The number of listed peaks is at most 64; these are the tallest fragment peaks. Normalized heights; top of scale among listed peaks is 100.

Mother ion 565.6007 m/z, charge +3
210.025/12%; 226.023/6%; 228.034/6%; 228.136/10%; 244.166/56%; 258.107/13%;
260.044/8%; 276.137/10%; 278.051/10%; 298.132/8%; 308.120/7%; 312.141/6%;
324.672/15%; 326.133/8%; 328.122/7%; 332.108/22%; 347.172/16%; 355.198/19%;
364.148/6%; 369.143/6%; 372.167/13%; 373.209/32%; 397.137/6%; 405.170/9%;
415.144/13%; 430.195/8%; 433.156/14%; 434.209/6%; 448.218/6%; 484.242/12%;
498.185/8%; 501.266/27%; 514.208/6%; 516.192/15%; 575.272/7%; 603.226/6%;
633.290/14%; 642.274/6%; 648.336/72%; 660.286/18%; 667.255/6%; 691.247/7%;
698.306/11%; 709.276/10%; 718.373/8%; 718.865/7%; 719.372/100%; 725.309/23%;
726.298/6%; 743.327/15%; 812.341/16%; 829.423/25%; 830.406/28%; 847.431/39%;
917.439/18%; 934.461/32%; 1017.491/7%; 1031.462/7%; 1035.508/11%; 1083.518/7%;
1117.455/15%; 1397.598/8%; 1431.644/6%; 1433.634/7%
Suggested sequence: NLSDETTSQAFQEPK
Confidence in the match: 99%
Modifications: none; Molecular formula: C71H111N19O29; Monoisotopic mass: 1693.7795 Da; Mass error: +0.4 ppm; Intensity explained: 65%; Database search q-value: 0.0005; Order not fixed by the main ion series: N1-L2, S3-D4, E5-T6, P14-K15
Fragment assignments: 228.136 (b2), 244.166 (y2), 258.107 (int. QE), 276.137 (int. FQ), 324.672 (y5++), 332.108 (int. SDE), 347.172 (int. QAF), 355.198 (y3-H2O), 373.209 (y3), 430.195 (b4), 433.156 (int. SDET), 484.242 (y4-NH3), 501.266 (y4), 642.274 (b6-H2O), 648.336 (y5), 660.286 (b6), 719.372 (y6), 743.327 (b7-H2O), 829.423 (y7-H2O), 830.406 (y7-NH3), 847.431 (y7), 917.439 (y8-NH3), 934.461 (y8), 1017.491 (y9-H2O), 1035.508 (y9), 1433.634 (b13-H2O)

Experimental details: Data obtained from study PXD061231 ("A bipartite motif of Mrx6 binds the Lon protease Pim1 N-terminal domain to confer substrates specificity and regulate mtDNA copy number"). Species of origin: Saccharomyces cerevisiae. The digest was prepared with trypsin. The instrument in this experiment was impact II. Processing: isotope clusters collapsed and converted to charge 1; other peaks left as measured.